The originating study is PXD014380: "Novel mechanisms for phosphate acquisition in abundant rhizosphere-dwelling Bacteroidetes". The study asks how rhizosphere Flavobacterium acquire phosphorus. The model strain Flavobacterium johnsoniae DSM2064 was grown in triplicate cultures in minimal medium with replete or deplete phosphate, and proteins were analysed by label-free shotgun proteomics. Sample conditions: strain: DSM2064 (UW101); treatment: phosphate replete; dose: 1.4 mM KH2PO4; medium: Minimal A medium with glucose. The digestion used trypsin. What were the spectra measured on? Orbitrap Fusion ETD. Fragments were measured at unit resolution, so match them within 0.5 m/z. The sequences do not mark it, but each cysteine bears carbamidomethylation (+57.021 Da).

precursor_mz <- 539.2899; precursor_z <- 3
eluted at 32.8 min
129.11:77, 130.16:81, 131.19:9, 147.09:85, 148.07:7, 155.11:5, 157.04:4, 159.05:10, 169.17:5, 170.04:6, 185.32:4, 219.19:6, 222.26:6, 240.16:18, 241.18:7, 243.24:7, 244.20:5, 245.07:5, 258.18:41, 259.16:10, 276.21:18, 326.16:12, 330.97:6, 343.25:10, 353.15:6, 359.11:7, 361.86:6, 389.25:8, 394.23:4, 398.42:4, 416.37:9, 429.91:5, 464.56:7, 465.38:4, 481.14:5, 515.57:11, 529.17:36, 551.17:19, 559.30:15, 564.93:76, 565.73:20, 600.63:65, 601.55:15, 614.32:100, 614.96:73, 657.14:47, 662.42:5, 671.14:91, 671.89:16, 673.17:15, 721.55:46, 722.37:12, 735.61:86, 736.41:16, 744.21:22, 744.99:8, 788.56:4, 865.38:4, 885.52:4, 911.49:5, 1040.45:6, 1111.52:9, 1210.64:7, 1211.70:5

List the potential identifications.
WRTDRVNEAVLEK (firm)

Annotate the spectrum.
147.09  y1 +K
276.21  y2 +E
389.25  y3 +L
343.25  b2 +WR
564.93  b9²⁺
614.32  b10²⁺ +V
671.14  b11²⁺ +L
735.61  b12²⁺ +E
129.11  y1-H2O
258.18  y2-H2O
326.16  b2-NH3
911.49  b7-NH3
1111.52  b9-NH3
1210.64  b10-NH3
416.37  a3
529.17  b8²⁺ or y9²⁺
559.30  y5 or b4
159.05  W immonium
1211.70  b10-NH3 13C

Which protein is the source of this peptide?
Protein GldJ (NU08_1154, A0A444W400, Flavobacterium anhuiense), residues 178 to 190; the same sequence is also encoded elsewhere (other genes: 1).